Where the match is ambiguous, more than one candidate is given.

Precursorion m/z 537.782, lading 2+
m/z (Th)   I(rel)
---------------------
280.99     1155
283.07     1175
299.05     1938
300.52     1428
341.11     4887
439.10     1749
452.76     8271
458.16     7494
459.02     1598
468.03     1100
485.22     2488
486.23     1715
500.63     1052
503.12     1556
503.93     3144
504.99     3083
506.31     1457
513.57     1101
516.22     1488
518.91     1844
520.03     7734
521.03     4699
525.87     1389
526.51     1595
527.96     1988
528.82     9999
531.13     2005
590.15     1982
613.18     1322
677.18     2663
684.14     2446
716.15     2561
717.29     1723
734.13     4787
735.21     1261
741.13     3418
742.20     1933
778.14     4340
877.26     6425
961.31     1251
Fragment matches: 341.11 y3; 485.22 y5; 613.18 y6; 684.14 y7; 741.13 y8; 452.76 y9^2; 961.31 y10; 590.15 b6; 734.13 b8; 468.03 y5-17; 716.15 b8-18; 528.82 p-18^2; 735.21 b8 iso1; 742.20 y8 iso1
Peptide call: LGYGAQGSPPK
Confidence in the match: firm, 99%
Other possibilities: none in contention
PTMs: none | Formula: C48H75N13O15 | Monoisotopic mass: 1073.5506 Da | Intensity explained: 41% | Bond coverage: 7 of 10 | Protein match: peptidylprolyl isomerase (KP509_35G067700, A0A8T2QGH6) | Position in protein: 114-124 | Taxon: Ceratopteris richardii | Precursor neutral mass: 1073.549 Da | Residues whose order the peaks leave open: G7-S8, P9-K11

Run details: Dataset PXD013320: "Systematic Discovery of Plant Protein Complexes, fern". The sample was taken from Ceratopteris richardii. Conditions of this sample: run type: fraction series; material: frond extract; extract: native extract, size exclusion chromatography. The proteins had been digested by trypsin. Data acquired on Orbitrap Fusion. Expect fragment mass errors of up to 0.5 m/z.